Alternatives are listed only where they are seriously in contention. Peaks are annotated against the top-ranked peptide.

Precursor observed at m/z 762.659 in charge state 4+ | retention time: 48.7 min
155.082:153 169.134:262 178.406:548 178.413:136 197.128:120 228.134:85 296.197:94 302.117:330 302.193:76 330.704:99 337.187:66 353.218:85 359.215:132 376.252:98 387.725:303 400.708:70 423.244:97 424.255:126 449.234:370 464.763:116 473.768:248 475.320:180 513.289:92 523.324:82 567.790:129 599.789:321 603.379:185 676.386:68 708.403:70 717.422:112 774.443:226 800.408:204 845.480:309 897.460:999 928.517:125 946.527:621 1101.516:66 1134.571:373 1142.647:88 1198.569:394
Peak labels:
* 155.082 = int(GP)
* 169.134 = int(PV-CO)
* 197.128 = int(PV)
* 228.134 = int(VQ)
* 296.197 = int(PVV)
* 302.117 = int(PGM[Oxidation])
* 353.218 = int(PVVG)
* 376.252 = b1
* 400.708 = y7^2
* 424.255 = int(PVVGA)
* 449.234 = y8^2
* 475.320 = b2
* 523.324 = int(PVVGAV)
* 567.790 = y11-CH4SO^2
* 599.789 = y11^2
* 603.379 = b3
* 717.422 = b5
* 774.443 = b6
* 800.408 = y7
* 845.480 = b7
* 897.460 = y8
* 928.517 = b8-H2O
* 946.527 = b8
* 1101.516 = y10
* 1134.571 = y11-CH4SO
* 1142.647 = b10
* 1198.569 = y11
Match: [TMTpro]-AVQGGGATPVVGAVQGPVPGM[Oxidation]PPMTQAPR
Conf.: good
Could also be: -
Modifications: a TMTpro tag on the N-terminus and oxidation on M21 | Matched intensity: 75% | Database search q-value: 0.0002 | Protein: U1 small nuclear ribonucleoprotein A (SNRPA, P09012) | Location: 124-152 | Measured neutral mass: 3046.607 Da

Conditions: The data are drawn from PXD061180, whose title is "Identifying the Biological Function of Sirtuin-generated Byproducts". Biological source: Homo sapiens. Conditions of this sample: strain: HCT116; material: cell lysate; extract: soluble fraction after 48-58 °C heat gradient; multiplexed treatments: water control, O-acetyl-ADP-ribose, ADP-ribose, nicotinamide, NAD, AMP (1 mM each). Cleaved with trypsin. Spectra were recorded on Orbitrap Fusion Lumos using HCD fragmentation.